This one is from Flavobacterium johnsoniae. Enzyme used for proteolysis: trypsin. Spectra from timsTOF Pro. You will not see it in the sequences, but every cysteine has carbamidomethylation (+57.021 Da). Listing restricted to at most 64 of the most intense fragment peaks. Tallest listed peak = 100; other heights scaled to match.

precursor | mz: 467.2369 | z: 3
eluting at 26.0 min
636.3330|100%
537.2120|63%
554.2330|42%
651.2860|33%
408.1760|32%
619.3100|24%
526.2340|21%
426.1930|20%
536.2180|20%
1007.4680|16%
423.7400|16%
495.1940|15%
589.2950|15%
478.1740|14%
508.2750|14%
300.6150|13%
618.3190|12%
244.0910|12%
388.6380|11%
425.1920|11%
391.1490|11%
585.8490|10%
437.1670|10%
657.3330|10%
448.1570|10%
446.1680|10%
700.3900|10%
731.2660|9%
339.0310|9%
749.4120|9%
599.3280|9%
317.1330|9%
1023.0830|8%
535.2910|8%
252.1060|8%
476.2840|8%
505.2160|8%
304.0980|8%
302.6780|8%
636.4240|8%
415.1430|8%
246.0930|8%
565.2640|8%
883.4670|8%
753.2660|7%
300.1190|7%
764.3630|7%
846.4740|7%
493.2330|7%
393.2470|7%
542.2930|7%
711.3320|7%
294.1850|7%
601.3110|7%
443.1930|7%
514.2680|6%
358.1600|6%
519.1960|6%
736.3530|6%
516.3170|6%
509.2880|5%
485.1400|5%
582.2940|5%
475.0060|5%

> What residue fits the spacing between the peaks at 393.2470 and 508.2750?
The step is 115.0280; aspartate (D) has residue mass 115.0269 and matches it.

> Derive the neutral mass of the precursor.
From (m/z − 1.00728) × 3 we get 1398.689 Da.

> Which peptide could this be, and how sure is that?
SNHSQPIQDVFK (0.99)

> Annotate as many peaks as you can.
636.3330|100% y5
537.2120|63% b5-NH3
554.2330|42% b5
651.2860|33% b6
408.1760|32% none
619.3100|24% y5-NH3
526.2340|21% a5
426.1930|20% none
536.2180|20% b5-H2O
1007.4680|16% b9
423.7400|16% y7^2
495.1940|15% none
589.2950|15% none
478.1740|14% none
508.2750|14% y4
300.6150|13% none
618.3190|12% y5-H2O
244.0910|12% int QD
388.6380|11% none
425.1920|11% none
391.1490|11% none
585.8490|10% none
437.1670|10% none
657.3330|10% none
448.1570|10% none
446.1680|10% none
700.3900|10% none
731.2660|9% none
339.0310|9% none
749.4120|9% y6
599.3280|9% none
317.1330|9% none
1023.0830|8% none
535.2910|8% none
252.1060|8% none
476.2840|8% none
505.2160|8% none
304.0980|8% none
302.6780|8% none
636.4240|8% none
415.1430|8% none
246.0930|8% none
565.2640|8% none
883.4670|8% none
753.2660|7% none
300.1190|7% none
764.3630|7% b7
846.4740|7% y7
493.2330|7% none
393.2470|7% y3
542.2930|7% none
711.3320|7% none
294.1850|7% y2
601.3110|7% none
443.1930|7% none
514.2680|6% none
358.1600|6% none
519.1960|6% none
736.3530|6% none
516.3170|6% none
509.2880|5% none
485.1400|5% none
582.2940|5% none
475.0060|5% none

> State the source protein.
Amidophosphoribosyltransferase (BKM63_06645, A0A1J7BV29), residues 73 to 84; the same sequence is also encoded elsewhere (other genes: 1).